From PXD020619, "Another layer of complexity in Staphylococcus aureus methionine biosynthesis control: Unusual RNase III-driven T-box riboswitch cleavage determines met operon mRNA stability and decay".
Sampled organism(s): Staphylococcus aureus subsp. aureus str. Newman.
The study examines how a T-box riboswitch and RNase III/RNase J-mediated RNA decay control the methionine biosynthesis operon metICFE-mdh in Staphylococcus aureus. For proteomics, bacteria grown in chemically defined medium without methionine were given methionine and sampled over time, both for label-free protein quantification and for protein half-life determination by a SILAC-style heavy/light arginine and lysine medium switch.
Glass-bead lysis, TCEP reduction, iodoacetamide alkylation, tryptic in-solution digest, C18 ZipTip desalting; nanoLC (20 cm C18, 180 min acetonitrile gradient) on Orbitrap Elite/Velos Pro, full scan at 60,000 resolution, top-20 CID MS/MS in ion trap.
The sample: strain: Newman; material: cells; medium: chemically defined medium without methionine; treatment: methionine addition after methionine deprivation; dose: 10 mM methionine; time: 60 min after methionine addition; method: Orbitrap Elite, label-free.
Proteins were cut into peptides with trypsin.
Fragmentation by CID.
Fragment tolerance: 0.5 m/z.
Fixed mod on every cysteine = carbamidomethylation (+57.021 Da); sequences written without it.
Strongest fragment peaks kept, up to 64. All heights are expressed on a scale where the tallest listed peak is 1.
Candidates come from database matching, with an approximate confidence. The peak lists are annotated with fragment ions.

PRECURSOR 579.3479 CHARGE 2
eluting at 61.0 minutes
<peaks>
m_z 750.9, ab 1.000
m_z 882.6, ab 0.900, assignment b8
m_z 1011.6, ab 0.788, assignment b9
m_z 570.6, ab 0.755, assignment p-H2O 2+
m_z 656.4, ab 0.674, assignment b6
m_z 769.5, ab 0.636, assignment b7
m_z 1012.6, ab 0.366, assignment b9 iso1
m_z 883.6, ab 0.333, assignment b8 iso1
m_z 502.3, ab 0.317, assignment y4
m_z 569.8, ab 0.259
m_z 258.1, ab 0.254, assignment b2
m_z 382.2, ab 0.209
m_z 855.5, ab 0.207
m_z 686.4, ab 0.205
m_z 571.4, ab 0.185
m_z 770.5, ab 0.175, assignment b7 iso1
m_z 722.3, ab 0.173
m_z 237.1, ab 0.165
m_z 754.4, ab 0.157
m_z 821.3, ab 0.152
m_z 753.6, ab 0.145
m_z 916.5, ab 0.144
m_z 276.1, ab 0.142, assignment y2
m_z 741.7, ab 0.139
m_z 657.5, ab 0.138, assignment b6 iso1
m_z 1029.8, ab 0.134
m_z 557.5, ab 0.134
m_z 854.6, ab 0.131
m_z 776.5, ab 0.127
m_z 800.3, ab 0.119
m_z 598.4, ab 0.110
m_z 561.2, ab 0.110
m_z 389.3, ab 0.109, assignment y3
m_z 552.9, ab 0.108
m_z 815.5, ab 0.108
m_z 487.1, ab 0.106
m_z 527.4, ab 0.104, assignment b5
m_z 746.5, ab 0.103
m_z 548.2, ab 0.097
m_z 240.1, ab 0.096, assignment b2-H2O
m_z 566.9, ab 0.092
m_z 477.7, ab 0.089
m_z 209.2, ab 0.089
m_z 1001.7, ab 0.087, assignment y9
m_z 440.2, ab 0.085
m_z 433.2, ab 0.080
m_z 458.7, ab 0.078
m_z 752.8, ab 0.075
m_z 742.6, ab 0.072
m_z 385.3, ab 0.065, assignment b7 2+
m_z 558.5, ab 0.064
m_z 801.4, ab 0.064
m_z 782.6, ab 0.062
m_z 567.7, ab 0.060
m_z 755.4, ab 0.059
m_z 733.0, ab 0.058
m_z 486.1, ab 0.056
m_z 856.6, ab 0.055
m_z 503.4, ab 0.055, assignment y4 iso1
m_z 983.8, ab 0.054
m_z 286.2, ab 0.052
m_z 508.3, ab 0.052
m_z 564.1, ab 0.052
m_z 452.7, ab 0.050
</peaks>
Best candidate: RTVGLELLEK
Reliability: confident, 99%
Chemical formula: C51H92N14O16
Calculated monoisotopic mass: 1156.6816 Da
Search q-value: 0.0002
From protein: Aminomethyltransferase (gcvT, A6QH81)
Residues: 284-293
Taxon: Staphylococcus aureus
Precursor neutral mass: 1156.681 Da
Residues the ladder does not order: V3-L5